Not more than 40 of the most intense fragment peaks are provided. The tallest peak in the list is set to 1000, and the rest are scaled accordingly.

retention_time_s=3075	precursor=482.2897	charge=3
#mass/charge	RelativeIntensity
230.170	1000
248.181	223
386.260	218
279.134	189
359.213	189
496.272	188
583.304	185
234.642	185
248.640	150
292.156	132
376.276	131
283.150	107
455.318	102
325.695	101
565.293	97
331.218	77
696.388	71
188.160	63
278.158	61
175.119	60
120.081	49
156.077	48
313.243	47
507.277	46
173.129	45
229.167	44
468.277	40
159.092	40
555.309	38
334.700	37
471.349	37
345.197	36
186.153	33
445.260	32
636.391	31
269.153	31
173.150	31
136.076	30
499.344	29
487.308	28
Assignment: [+229.1629]-EHSLIK[+229.1629]PY
P(correct): 99%
Chemical formula: C62[13C]8H111N13[15N]2O17
Monoisotopic mass: 1443.8491 Da
Intensity explained: 59%
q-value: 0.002
Measured neutral mass: 1443.847 Da
Residues the ladder does not order: P7-Y8
Fragment assignments: 230.170 is tag ion, 279.134 is y(2), 359.213 is b(1), 496.272 is b(2), 583.304 is b(3), 248.640 is b(2)^2, 292.156 is b(3)^2, 283.150 is b(3)-H2O^2, 565.293 is b(3)-H2O, 331.218 is a(1), 696.388 is b(4), 468.277 is a(2), 555.309 is a(3), 636.391 is y(3), 136.076 is imm(Y)

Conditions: Source species: Mus musculus. The sample: material: liver. Proteins were proteolysed with trypsin. Mass spectrometer used: Q Exactive HF.